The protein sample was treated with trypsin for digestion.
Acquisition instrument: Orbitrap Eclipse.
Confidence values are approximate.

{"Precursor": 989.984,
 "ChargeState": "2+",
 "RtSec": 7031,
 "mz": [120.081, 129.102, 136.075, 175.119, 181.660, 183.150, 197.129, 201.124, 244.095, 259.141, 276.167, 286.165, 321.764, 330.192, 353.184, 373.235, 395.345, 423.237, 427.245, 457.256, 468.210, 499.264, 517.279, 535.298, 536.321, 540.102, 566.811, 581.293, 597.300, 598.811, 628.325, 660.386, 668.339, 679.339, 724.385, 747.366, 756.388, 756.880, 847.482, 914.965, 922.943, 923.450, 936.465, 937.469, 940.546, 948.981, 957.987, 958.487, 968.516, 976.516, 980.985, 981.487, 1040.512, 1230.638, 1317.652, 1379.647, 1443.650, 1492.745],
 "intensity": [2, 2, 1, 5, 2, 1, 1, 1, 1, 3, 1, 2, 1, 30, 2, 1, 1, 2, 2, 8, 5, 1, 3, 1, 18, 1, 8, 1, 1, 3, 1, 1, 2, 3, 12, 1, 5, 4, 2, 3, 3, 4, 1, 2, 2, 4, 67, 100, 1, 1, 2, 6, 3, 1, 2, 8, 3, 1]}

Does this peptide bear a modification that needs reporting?
Yes, as follows: cyclisation to pyroglutamate on the N-terminus and oxidation on M10.

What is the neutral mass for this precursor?
By the relation M = (m/z − 1.00728) × 2, M is 1977.953 Da.

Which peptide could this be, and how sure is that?
(pyro)-QLQDLSDREM(ox)LDLFTR, probability 99%

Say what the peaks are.
175.119 [y1], 276.167 [y2], 423.237 [y3], 536.321 [y4], 1040.512 [y8], 598.811 [y9(2+)], 756.388 [y12(2+)], 353.184 [b3], 468.210 [b4], 581.293 [b5], 1443.650 [b12], 259.141 [y2-NH3], 976.516 [y8-CH4SO], 566.811 [y9-CH4SO(2+)], 724.385 [y12-CH4SO(2+)], 1379.647 [b12-CH4SO], 197.129 [a2], 957.987 [parent-CH4SO(2+)], 980.985 [parent-H2O(2+)], 120.081 [Imm-F], 958.487 [parent-CH4SO(2+) iso1]

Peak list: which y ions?
y1, y2, y3, y4, y8, y9 and y12.

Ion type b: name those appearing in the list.
b3, b4, b5 and b12.